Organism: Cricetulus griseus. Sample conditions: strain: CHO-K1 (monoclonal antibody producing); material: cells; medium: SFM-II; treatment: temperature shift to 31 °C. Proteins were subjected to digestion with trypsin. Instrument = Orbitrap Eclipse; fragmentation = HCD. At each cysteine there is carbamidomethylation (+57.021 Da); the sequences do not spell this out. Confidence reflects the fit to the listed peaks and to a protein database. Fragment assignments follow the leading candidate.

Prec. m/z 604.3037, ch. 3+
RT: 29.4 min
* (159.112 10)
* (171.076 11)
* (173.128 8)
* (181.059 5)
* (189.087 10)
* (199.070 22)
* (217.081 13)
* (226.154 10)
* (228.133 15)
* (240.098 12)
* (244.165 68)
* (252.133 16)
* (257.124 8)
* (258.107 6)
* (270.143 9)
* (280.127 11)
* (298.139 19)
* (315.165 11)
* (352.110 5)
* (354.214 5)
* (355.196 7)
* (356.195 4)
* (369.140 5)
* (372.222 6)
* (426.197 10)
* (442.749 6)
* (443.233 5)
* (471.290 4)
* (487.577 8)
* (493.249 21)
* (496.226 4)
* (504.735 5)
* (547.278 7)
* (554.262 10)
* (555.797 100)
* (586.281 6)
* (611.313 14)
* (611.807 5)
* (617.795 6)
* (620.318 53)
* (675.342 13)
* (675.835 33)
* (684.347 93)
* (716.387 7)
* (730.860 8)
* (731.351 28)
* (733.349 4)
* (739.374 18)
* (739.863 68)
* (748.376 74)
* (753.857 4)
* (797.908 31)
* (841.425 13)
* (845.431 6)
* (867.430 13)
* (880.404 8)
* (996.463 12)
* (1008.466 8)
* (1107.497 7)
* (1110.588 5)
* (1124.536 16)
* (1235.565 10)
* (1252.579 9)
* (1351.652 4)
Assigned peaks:
244.17  y2
372.22  y3
471.29  y4
442.75  y7²⁺
1110.59  y9
555.80  y9²⁺
620.32  y10²⁺
684.35  y11²⁺
748.38  y12²⁺
797.91  y13²⁺
841.43  y14²⁺
217.08  b2
226.15  y2-H2O
354.21  y3-H2O
355.20  y3-NH3
547.28  y9-NH3²⁺
611.31  y10-H2O²⁺
611.81  y10-NH3²⁺
675.34  y11-H2O²⁺
675.84  y11-NH3²⁺
739.37  y12-H2O²⁺
739.86  y12-NH3²⁺
199.07  b2-H2O
298.14  b3-H2O
426.20  b4-H2O
189.09  a2
228.13  VQ internal
240.10  QE-H2O internal
257.12  QQ internal
258.11  QE internal
315.17  SVQ internal
Putative peptide: ESVQQEPEREQVQPK (99%)
Modified residues: none
Calculated monoisotopic mass: 1809.8857 Da
Precursor error: +2.0 ppm
Matched intensity: 72%
Backbone bonds with an ion: 10 of 14
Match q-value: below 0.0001
Protein: E2 ubiquitin-conjugating enzyme (Ube2e2, A0A9J7J7B6)
Position in protein: 36-50
Order not fixed by the main ion series: P7-E8, R9-Q11, P14-K15